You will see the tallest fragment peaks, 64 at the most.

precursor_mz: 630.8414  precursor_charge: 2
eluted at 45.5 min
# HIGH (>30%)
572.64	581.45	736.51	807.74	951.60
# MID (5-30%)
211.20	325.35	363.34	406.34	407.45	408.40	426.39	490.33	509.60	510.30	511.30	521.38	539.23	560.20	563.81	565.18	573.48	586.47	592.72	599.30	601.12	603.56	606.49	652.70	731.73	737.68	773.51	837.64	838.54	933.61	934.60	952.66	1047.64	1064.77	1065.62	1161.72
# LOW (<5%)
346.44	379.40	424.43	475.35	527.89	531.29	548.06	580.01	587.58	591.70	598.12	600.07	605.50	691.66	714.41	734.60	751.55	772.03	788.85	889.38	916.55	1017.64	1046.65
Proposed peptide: VPLNTIIFMGR
Assignment confidence: 0.99
Modifications: none; Chemical formula: C58H97N15O14S; Precursor error: -29.9 ppm; Intensity explained: 59%; Cleavages seen: 7 of 10; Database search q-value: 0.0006; Protein's organism: Homo sapiens; Neutral mass: 1259.668 Da; Peptide ends: one end was not made by the enzyme; Stretches of unproven order: M9-R11
What each peak is: y3 = 363.34; b4-H2O = 406.34; b4 = 424.43; y4 = 510.30; y4 iso1 = 511.30; y10-H2O^2+ = 572.64; y10^2+ = 581.45; y5-NH3 = 606.49; b7-NH3 = 734.60; y6 = 736.51; y6 iso1 = 737.68; b7 = 751.55; y7 = 837.64; y7 iso1 = 838.54; y8-H2O = 933.61; y8 = 951.60; y8 iso1 = 952.66; y9-H2O = 1046.65; y9-NH3 = 1047.64; y9 = 1064.77; y9 iso1 = 1065.62; y10 = 1161.72

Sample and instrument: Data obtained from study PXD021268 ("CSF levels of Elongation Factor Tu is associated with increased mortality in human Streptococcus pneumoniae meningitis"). The sample was sourced from Homo sapiens. Sample details: material: cerebrospinal fluid; clinical group: pneumococcal meningitis; time: hospital admission, before antibiotics. For digestion, trypsin was used. Measured on LTQ Orbitrap (CID). Fragment m/z values are accurate only to about 0.5.